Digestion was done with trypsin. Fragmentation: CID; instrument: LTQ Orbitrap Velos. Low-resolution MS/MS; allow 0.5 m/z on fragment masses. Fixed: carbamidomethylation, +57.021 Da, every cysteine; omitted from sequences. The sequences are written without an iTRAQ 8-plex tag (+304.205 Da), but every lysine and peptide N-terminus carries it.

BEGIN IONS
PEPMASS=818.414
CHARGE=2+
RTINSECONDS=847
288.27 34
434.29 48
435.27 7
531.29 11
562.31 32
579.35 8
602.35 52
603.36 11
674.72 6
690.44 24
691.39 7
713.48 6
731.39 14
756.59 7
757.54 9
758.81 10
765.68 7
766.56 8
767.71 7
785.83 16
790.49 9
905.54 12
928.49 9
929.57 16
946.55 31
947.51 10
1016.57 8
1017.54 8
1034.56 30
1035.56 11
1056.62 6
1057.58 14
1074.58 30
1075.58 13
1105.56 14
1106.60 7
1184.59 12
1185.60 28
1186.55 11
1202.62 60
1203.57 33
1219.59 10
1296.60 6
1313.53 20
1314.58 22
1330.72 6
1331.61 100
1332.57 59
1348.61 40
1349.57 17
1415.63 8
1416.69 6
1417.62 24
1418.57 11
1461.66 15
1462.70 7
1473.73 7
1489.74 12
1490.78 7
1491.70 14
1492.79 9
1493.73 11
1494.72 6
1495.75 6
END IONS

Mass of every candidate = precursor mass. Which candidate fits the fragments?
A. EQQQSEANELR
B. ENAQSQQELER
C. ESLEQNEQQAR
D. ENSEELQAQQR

A

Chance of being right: 99%
Peak assignments: [(288.27, "y2+"), (531.29, "y4+"), (602.35, "y5+"), (731.39, "y6+"), (946.55, "y8+"), (1074.58, "y9+"), (1202.62, "y10+"), (434.29, "b1+"), (562.31, "b2+"), (690.44, "b3+"), (905.54, "b5+"), (1034.56, "b6+"), (1105.56, "b7+"), (1219.59, "b8+"), (1348.61, "b9+"), (1461.66, "b10+"), (713.48, "y6-H2O+"), (928.49, "y8-H2O+"), (1056.62, "y9-H2O+"), (1057.58, "y9-NH3+"), (1184.59, "y10-H2O+"), (1185.60, "y10-NH3+"), (1016.57, "b6-H2O+"), (1017.54, "b6-NH3+"), (1330.72, "b9-H2O+"), (1331.61, "b9-NH3+"), (790.49, "a4+"), (435.27, "b1+ isotope"), (603.36, "y5+ isotope"), (691.39, "b3+ isotope"), (947.51, "y8+ isotope"), (1035.56, "b6+ isotope"), (1075.58, "y9+ isotope"), (1106.60, "b7+ isotope"), (1186.55, "y10-NH3+ isotope"), (1203.57, "y10+ isotope"), (1332.57, "b9-NH3+ isotope"), (1349.57, "b9+ isotope"), (1462.70, "b10+ isotope")]